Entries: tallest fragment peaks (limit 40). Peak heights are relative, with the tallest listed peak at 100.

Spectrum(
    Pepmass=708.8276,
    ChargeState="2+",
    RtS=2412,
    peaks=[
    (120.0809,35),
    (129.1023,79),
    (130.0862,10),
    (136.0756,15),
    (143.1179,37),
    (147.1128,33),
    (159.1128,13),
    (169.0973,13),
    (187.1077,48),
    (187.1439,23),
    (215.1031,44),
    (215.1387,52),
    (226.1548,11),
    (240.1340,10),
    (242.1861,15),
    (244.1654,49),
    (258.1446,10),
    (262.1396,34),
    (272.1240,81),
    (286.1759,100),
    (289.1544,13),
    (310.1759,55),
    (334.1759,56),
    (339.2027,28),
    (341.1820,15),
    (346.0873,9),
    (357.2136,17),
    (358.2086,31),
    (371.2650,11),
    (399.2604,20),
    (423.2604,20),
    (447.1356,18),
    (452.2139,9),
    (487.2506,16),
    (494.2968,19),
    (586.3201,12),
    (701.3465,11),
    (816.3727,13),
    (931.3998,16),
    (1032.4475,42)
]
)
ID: VDGITDDDVENPK [near certain]
Modifications: none
Calculated monoisotopic mass: 1415.6416 Da
Error: -0.7 ppm
Cleavages seen: 11 of 12
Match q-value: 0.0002
Taxon: Treponema denticola
Observed mass: 1415.641 Da
Stretches of unproven order: V1-D2
Assignments: [(129.10, "y1-H2O+"), (130.09, "y1-NH3+"), (147.11, "y1+"), (187.11, "a2+"), (215.10, "b2+"), (226.15, "y2-H2O+"), (244.17, "y2+"), (272.12, "b3+"), (341.18, "y3-NH3+"), (346.09, "internal-DDD"), (358.21, "y3+"), (447.14, "internal-TDDD"), (487.25, "y4+"), (586.32, "y5+"), (701.35, "y6+"), (816.37, "y7+"), (931.40, "y8+"), (1032.45, "y9+")]

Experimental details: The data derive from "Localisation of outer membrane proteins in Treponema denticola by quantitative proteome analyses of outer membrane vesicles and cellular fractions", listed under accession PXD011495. Organism of origin: Treponema denticola ATCC 35405. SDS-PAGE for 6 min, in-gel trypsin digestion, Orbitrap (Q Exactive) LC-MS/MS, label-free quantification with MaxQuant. The sample: strain: ATCC 35405. Proteins were digested with trypsin. Measured on Q Exactive.